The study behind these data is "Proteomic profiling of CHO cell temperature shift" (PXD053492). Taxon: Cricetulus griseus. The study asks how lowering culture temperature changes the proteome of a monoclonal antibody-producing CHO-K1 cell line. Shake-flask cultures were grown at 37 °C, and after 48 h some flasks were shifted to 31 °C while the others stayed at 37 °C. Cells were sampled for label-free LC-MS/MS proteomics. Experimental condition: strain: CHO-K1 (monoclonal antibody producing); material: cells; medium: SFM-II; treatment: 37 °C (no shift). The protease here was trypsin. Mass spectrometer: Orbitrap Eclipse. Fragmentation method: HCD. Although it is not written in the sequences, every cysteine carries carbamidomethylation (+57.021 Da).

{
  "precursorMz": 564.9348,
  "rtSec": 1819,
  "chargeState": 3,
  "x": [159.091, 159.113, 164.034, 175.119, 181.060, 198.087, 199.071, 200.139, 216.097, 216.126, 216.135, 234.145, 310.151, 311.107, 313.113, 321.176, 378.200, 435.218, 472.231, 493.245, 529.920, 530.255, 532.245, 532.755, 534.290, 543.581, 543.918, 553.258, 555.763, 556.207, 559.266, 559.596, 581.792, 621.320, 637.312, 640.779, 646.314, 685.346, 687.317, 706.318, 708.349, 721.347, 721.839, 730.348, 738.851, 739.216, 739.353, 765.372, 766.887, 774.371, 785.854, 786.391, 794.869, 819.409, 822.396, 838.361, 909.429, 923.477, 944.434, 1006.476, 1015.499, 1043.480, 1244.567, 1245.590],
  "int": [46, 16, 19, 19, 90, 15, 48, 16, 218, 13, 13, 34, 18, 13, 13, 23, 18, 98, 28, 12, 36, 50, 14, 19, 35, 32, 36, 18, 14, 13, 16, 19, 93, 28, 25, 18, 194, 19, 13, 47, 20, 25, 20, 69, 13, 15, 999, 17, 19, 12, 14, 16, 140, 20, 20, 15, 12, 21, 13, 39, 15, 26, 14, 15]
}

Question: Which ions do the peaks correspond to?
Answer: 234.145 y2 +SK, 321.176 y3 +S, 378.200 y4 +G, 435.218 y5 +G, 534.290 y6 +V, 621.320 y7 +S, 708.349 y8 +S, 765.372 y9 +G, 822.396 y10 +G, 909.429 y11 +S, 1006.476 y12 +P, 581.792 y13(2+) +R, 646.314 y14(2+) +E, 739.353 y15(2+) +W, 216.097 b2 +SQ, 687.317 b5 +WER, 216.135 y2-H2O, 637.312 y14-H2O(2+), 730.348 y15-H2O(2+), 794.869 y16-NH3(2+), 198.087 b2-H2O, 199.071 b2-NH3, 559.266 precursor-NH3(3+), 472.231 internal WER, 159.091 imm(W), 559.596 precursor-NH3(3+) iso1

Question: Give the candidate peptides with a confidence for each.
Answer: SQWERPSGGSSVGGSSK
Estimated confidence: firm

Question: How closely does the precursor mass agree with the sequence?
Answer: The mass error is -2.2 ppm, as the calculated m/z is 564.9361.

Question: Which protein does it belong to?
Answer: Peptidyl-prolyl cis-trans isomerase (I79_005909, G3H6F2), residues 109 to 125; number of other genes with the same peptide: 2.